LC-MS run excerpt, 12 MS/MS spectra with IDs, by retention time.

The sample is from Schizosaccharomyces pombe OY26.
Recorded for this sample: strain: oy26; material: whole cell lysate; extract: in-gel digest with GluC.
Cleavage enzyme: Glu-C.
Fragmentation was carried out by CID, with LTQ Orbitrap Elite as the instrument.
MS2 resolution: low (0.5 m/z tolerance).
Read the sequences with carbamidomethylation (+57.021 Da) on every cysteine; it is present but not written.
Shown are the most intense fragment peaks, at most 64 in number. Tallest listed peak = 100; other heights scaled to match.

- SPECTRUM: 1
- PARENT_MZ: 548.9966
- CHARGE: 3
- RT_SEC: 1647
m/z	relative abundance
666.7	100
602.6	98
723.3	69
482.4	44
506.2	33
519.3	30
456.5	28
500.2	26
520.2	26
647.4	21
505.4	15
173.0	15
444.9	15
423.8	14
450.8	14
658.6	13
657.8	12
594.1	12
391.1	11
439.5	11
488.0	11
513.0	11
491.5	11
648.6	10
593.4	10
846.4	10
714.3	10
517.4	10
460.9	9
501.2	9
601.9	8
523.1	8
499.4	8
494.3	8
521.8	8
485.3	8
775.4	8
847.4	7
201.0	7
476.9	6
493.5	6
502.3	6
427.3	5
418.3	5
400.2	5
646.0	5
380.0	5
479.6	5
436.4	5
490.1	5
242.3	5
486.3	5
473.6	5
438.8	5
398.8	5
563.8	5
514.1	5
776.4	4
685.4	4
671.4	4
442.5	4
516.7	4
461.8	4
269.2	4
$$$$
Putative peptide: SLLKKTKAQKQSRE
Conf.: 99%
Could also be: none
Formula: C70H129N23O22; Calculated mass: 1643.9683 Da; Observed mass: 1643.968 Da
Peak identities:
a2 173.0
b2 201.0
y3 391.1
b7++ 400.2
y7++ 423.8
y11+++ 444.9
y12+++ 482.4
y8++ 488.0
b9++ or b13+++ 500.2
y4 519.3
b10++ 563.8
y10++ 602.6
y5 647.4
y11++ 666.7
y12++ 723.3
y6 775.4
y6 13C 776.4
y7 846.4
y7 13C 847.4

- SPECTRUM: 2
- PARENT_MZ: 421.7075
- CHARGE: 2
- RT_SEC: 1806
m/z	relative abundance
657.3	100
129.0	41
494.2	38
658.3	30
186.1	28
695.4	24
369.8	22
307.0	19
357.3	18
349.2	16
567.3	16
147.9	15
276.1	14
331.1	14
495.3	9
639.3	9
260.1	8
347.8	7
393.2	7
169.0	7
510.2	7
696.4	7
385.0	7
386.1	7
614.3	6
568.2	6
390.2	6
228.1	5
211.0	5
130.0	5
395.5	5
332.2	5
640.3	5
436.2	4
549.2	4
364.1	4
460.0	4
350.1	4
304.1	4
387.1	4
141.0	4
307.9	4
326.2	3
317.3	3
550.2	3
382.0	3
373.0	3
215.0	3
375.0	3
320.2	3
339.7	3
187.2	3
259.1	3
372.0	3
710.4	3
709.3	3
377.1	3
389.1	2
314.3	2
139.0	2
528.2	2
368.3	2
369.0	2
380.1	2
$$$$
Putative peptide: GKYSMKE
Conf.: 99%
Could also be: none
Formula: C36H59N9O12S; Calculated mass: 841.4004 Da; Observed mass: 841.400 Da
Peak identities:
y1 147.9
b2 186.1
y2 276.1
b3-H2O 331.1
b3 349.2
b3 13C 350.1
y3-NH3 390.2
b4 436.2
y4 494.2
y4 13C 495.3
b5-H2O 549.2
b5 567.3
b5 13C 568.2
y5-H2O 639.3
y5 657.3
y5 13C 658.3
b6 695.4
b6 13C 696.4

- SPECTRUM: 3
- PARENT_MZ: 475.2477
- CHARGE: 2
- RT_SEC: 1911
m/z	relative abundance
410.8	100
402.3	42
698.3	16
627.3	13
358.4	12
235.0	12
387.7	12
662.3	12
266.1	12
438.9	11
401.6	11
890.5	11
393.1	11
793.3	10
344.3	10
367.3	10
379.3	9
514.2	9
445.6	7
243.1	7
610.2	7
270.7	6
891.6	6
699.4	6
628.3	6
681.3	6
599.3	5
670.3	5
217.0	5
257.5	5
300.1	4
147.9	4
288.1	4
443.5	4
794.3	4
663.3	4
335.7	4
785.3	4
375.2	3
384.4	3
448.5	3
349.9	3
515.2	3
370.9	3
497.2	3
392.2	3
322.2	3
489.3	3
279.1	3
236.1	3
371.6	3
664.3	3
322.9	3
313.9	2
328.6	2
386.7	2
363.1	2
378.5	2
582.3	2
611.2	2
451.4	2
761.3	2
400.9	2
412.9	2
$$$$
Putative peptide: RMSRIASE
Conf.: 99%
Could also be: none
Formula: C37H68N14O13S; Calculated mass: 948.4811 Da; Observed mass: 948.481 Da
Peak identities:
y1 147.9
y2-H2O 217.0
y2 235.0
b4++ 266.1
b6++ or b3-NH3 358.4
b3 375.2
b7++ 401.6
b4-NH3 514.2
b4-NH3 13C 515.2
b5-NH3 627.3
b5-NH3 13C 628.3
y6 662.3
y6 13C 663.3
b6-NH3 698.3
b6-NH3 13C 699.4
b7-NH3 785.3
y7 793.3
y7 13C 794.3

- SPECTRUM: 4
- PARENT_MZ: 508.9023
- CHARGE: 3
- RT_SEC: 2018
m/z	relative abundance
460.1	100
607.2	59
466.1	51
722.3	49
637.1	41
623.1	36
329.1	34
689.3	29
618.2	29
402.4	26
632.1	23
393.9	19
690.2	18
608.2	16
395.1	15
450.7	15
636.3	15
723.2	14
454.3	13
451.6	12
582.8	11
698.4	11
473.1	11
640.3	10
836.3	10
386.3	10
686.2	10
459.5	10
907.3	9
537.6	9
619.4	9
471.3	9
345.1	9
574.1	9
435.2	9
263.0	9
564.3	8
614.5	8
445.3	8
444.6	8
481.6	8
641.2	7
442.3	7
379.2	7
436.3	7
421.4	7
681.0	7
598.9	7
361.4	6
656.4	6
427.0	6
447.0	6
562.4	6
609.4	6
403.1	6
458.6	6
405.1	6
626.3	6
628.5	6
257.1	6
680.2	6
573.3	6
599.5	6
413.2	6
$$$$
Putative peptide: RGDYDDNAKKVDE
Conf.: 99%
Could also be: none
Formula: C62H97N19O26; Calculated mass: 1523.6852 Da; Observed mass: 1523.685 Da
Peak identities:
y2 263.0
b3 329.1
y7++ 402.4
b8++ 454.3
y8++ or b12+++ 460.1
b10++ 582.8
y10++ 598.9
b5 607.2
b5 13C 608.2
y5 618.2
y5 13C 619.4
b11++ 632.1
y11++ 656.4
y6 689.3
b6 722.3
b6 13C 723.2
b7 836.3
b8 907.3

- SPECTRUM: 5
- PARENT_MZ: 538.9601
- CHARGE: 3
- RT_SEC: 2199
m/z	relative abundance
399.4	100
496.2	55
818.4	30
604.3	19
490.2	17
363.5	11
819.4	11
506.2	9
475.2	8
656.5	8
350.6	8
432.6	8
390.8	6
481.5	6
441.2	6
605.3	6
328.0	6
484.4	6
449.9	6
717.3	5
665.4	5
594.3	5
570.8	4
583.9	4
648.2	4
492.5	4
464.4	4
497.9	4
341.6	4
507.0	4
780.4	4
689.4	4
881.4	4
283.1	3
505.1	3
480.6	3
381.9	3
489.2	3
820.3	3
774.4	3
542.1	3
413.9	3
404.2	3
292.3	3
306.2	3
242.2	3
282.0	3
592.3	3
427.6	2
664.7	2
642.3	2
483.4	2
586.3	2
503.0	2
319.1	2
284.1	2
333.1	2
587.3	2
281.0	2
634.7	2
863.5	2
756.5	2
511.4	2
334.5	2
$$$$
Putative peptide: LRRGQADTLATQRE
Conf.: 99%
Could also be: none
Formula: C65H115N25O23; Calculated mass: 1613.8598 Da; Observed mass: 1613.858 Da
Peak identities:
b7++ 399.4
b4 483.4
b13+++ 490.2
b9++ 506.2
y5 604.3
y5 13C 605.3
y6 717.3
y7 818.4
y7 13C 819.4

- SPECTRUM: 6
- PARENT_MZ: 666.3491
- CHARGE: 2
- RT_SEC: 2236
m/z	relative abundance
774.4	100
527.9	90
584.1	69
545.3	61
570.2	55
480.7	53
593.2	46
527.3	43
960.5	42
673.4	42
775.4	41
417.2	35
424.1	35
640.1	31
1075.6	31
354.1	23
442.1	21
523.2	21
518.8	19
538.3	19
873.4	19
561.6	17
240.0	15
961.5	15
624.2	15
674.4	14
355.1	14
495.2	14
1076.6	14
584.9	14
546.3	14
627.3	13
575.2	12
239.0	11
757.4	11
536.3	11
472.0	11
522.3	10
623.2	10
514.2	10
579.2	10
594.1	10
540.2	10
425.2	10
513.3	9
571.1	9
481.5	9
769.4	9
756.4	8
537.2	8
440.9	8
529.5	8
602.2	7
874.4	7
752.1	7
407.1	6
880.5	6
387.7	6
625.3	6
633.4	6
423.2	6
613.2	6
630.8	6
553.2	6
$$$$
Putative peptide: QQDSVTKQRIE
Conf.: 99%
Could also be: none
Formula: C54H94N18O21; Calculated mass: 1330.6841 Da; Observed mass: 1330.684 Da
Peak identities:
b2-H2O 239.0
b2-NH3 240.0
b3-H2O 354.1
y6++ 387.7
y3 417.2
b4-NH3 442.1
y8++ 480.7
y4-H2O or b9-H2O++ 527.3
b9++ 536.3
y9++ 538.3
b5-H2O 540.2
y4 545.3
y4 13C 546.3
y10++ 602.2
y5 673.4
y5 13C 674.4
y6-NH3 757.4
b7-H2O 769.4
y6 774.4
y6 13C 775.4
y7 873.4
y7 13C 874.4
y8 960.5
y8 13C 961.5
y9 1075.6
y9 13C 1076.6

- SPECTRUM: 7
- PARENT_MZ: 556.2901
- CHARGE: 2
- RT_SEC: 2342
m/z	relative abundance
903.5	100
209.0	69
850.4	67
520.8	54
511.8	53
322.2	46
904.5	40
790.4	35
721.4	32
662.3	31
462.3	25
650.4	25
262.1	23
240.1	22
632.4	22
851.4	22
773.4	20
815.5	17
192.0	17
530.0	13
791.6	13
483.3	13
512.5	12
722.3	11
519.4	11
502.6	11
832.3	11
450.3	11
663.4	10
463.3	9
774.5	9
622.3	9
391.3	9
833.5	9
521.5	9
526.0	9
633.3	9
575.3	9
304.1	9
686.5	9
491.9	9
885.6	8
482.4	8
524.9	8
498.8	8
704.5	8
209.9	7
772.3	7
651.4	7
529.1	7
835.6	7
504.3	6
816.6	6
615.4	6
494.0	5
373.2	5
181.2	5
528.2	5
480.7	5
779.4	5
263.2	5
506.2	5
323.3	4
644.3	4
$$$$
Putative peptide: AHLQSIAEKD
Conf.: 99%
Could also be: none
Formula: C47H78N14O17; Calculated mass: 1110.5669 Da; Observed mass: 1110.566 Da
Peak identities:
a2 181.2
b2 209.0
y2 262.1
b3-H2O 304.1
b3 322.2
y3-H2O 373.2
y3 391.3
b4 450.3
y4 462.3
y4 13C 463.3
y9++ 520.8
y5 575.3
b6-H2O 632.4
y6-H2O 644.3
b6 650.4
b6 13C 651.4
y6 662.3
y6 13C 663.4
b7 721.4
b7 13C 722.3
y7-H2O 772.3
y7-NH3 773.4
y7-NH3 13C 774.5
y7 790.4
y7 13C 791.6
b8-H2O 832.3
b8 850.4
b8 13C 851.4
y8 903.5
y8 13C 904.5

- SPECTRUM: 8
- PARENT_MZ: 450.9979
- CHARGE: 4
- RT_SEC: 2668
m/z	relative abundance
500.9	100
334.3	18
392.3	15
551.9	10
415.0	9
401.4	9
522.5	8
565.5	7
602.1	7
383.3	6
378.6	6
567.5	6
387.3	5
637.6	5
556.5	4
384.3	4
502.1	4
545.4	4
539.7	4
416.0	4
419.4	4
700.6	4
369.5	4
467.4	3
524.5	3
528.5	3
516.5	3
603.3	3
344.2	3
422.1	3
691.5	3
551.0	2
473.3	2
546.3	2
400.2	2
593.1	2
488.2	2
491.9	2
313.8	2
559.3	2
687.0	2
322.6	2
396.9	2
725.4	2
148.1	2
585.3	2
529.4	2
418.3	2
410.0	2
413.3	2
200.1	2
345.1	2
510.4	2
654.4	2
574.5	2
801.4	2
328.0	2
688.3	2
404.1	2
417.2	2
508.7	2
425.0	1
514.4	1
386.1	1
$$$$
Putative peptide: AKAIGSGSEPAKSELVKE
Conf.: 99%
Could also be: none
Formula: C77H133N21O28; Calculated mass: 1799.9629 Da; Observed mass: 1799.962 Da
Peak identities:
y9+++ 334.3
b9-H2O++ 392.3
b9++ 401.4
y4 488.2
y9++ 500.9
b6 528.5
y10++ 565.5
y12++ 637.6

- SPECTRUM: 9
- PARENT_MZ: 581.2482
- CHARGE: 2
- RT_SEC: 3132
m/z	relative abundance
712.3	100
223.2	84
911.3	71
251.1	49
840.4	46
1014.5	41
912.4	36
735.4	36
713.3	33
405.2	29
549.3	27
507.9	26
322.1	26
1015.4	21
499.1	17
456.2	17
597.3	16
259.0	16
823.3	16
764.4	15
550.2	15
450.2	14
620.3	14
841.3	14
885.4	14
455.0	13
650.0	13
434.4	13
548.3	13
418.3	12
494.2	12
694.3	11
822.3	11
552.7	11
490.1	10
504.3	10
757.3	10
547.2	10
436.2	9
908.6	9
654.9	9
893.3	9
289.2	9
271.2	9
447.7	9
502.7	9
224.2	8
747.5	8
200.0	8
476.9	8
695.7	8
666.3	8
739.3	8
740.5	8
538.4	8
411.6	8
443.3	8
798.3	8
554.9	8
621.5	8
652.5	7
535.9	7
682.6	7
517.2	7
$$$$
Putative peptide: SYAQFCKEE
Conf.: 99%
Could also be: none
Formula: C50H72N12O18S; Calculated mass: 1160.4808 Da; Observed mass: 1160.482 Da
Peak identities:
a2 223.2
b2 251.1
b3 322.1
y3 405.2
y6-H2O++ 411.6
b7++ 443.3
b4 450.2
y7++ 456.2
y4-H2O 547.2
b5 597.3
y5-H2O 694.3
y5 712.3
y5 13C 713.3
b6-H2O 739.3
b6 757.3
y6-NH3 823.3
y6 840.4
y6 13C 841.3
b7 885.4
y7 911.3
y7 13C 912.4
b8 1014.5
b8 13C 1015.4

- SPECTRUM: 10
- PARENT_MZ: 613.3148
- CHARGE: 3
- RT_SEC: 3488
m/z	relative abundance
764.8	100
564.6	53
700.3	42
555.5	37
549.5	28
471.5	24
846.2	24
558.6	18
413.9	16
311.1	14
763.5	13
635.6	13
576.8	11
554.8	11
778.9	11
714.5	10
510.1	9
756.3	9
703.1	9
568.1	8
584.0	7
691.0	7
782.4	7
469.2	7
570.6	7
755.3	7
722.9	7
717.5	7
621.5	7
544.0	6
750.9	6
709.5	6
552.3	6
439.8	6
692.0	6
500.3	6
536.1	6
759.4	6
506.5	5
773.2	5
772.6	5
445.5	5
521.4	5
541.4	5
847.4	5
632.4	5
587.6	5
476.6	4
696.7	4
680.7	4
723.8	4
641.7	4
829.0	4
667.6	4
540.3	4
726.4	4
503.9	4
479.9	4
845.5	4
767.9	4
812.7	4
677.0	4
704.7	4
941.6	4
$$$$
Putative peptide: IRATRLDDKTVEEYE
Conf.: 99%
Could also be: none
Formula: C78H128N22O29; Calculated mass: 1836.9218 Da; Observed mass: 1836.923 Da
Peak identities:
y2 311.1
b7++ 413.9
b8++ 471.5
b13+++ 510.1
y9-H2O++ 555.5
y9++ or b14+++ 564.6
b10-H2O++ 576.8
b11++ 635.6
b12++ 700.3
b13++ 764.8
b14++ 846.2
b8 941.6

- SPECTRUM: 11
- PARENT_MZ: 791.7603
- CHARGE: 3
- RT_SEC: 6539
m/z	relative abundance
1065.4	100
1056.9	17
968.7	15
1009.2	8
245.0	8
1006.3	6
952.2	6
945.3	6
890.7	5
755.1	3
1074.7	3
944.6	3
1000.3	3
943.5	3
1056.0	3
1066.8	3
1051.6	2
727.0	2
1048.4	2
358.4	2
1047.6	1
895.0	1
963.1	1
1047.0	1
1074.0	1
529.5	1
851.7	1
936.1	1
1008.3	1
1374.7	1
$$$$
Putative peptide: LIPSNSNKGTALQYITSNILPE
Conf.: 90%
Could also be: none
Formula: C105H173N27O35; Calculated mass: 2372.2587 Da; Observed mass: 2372.259 Da
Peak identities:
y2 245.0
b18++ 952.2
b20-H2O++ 1056.0
b20-NH3++ 1056.9
b20++ 1065.4

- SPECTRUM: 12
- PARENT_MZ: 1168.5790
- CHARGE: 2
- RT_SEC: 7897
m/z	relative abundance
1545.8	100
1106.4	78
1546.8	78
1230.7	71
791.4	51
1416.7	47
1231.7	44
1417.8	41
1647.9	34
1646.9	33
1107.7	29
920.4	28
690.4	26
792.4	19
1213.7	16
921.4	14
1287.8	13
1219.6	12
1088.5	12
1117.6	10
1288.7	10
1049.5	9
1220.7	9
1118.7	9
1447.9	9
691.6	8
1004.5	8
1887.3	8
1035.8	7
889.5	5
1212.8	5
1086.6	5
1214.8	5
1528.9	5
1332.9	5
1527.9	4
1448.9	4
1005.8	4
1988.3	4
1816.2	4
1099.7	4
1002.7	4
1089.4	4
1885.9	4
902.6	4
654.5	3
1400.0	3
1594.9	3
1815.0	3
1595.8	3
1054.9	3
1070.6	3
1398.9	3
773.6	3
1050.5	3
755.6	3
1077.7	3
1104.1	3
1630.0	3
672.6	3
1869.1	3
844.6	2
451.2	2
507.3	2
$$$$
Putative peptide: (+42.01)-SVASKNLFDLLGEETPAATTTE
Conf.: 98%
Could also be: none
Formula: C101H162N24O39; Calculated mass: 2335.1431 Da; Observed mass: 2335.143 Da
Peak identities:
y4 451.2
y7 690.4
y7 13C 691.6
y8 791.4
y8 13C 792.4
b8 889.5
y9 920.4
y9 13C 921.4
b9 1004.5
y10 1049.5
y10 13C 1050.5
y11-H2O 1088.5
y11-H2O 13C 1089.4
b10-H2O 1099.7
y21++ 1104.1
y11 1106.4
b10 1117.6
b10 13C 1118.7
b11-H2O 1212.8
b11-NH3 1213.7
b11-NH3 13C 1214.8
y12 1219.6
y12 13C 1220.7
b11 1230.7
b11 13C 1231.7
b12 1287.8
b12 13C 1288.7
b13 1416.7
b13 13C 1417.8
b14-H2O 1527.9
b14-NH3 1528.9
b14 1545.8
b14 13C 1546.8
y15 1594.9
y15 13C 1595.8
b15 1646.9
b15 13C 1647.9
b17 1815.0
b17 13C 1816.2
b18-NH3 1869.1
b18 1885.9